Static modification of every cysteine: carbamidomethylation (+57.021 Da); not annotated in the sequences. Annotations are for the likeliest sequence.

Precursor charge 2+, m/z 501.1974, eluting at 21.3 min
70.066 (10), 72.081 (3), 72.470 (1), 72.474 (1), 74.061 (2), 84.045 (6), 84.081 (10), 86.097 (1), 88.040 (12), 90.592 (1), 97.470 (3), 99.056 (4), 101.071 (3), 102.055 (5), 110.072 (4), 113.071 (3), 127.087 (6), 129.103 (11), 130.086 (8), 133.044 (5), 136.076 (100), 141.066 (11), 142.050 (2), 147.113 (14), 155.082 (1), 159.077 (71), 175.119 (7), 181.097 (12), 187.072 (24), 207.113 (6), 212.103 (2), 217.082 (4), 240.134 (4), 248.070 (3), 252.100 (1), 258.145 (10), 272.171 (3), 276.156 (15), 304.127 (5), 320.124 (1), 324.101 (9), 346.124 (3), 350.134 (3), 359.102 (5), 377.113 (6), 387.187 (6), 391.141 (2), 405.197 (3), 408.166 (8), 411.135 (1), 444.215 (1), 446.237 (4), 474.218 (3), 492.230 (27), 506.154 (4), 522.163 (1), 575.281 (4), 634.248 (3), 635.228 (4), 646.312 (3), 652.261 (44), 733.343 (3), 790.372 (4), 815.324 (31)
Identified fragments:
y1 +K	147.113
y2 +E	276.156
y3 +E	405.197
y4 +S	492.230
y5 +C	652.261
y6 +Y	815.324
y6++	408.166
b2 +DA	187.072
b3 +Y	350.134
y1-H2O	129.103
y1-NH3	130.086
y2-H2O	258.145
y3-H2O	387.187
y4-H2O	474.218
y5-H2O	634.248
y5-NH3	635.228
a1	88.040
a2	159.077
internal SE	217.082
internal CS	248.070
internal YC	324.101
internal SEE	346.124
internal CSE-H2O	359.102
internal CSE	377.113
internal YCS	411.135
internal CSEE	506.154
E-H2O immonium	84.045
K-NH3 immonium	84.081
E immonium	102.055
C(cam) immonium	133.044
Y immonium	136.076
ID: DAYCSEEK (0.99)
PTMs: only the fixed ones
Calculated mass: 1000.3808 Da
Precursor error: -0.5 ppm
Taxon: Mus musculus
Measured neutral mass: 1000.380 Da

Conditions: The sample is from Mus musculus. Recorded for this sample: genotype: wild type. Digested with trypsin. Fragmentation was carried out by HCD, with Q Exactive Plus as the instrument.